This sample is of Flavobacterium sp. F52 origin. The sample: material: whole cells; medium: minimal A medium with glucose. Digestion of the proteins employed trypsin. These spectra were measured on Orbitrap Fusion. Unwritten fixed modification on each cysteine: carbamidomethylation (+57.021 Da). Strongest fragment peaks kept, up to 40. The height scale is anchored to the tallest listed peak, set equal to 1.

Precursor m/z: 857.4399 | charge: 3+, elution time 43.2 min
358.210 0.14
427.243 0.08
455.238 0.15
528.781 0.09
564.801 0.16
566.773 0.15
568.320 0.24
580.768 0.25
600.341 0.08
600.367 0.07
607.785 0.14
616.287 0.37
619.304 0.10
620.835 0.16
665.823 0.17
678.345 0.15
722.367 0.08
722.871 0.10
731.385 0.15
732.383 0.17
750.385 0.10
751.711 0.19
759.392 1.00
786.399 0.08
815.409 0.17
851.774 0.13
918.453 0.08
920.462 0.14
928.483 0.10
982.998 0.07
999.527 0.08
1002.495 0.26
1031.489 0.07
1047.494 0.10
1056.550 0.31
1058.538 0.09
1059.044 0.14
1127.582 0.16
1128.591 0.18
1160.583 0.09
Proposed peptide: GFLHLYN[+0.9840]GQEAVLAGALHAMDLTK [85%] / GFLHLYNGQ[+0.9840]EAVLAGALHAMDLTK [5%]
Positional isomers that this scan does not fully resolve.
Modified residues: deamidation on N7
Chemical formula: C116H180N30O34S
Monoisotopic mass: 2569.2999 Da
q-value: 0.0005
Observed mass: 2569.298 Da
Residues the ladder does not order: G1-L3, N7-Q9, A19-K24
Identified fragments under the best match: b11^2 = 616.287; y10 = 1056.550; b10^2 = 580.768; b5 = 568.320; y21^3 = 751.711; y11 M+1 = 1128.591; b12^2 = 665.823; y7 = 815.409; y12^2 = 620.835; y11 = 1127.582; b6 = 731.385; y6 = 678.345; b4 = 455.238; y18^2 = 920.462; y20^2 M+1 = 1059.044; b13^2 M+1 = 722.871; y8 = 928.483; y10^2 = 528.781; y20^2 = 1058.538; a4 = 427.243; b13^2 = 722.367; b15^2 = 786.399; y9 = 999.527; b9 = 1031.489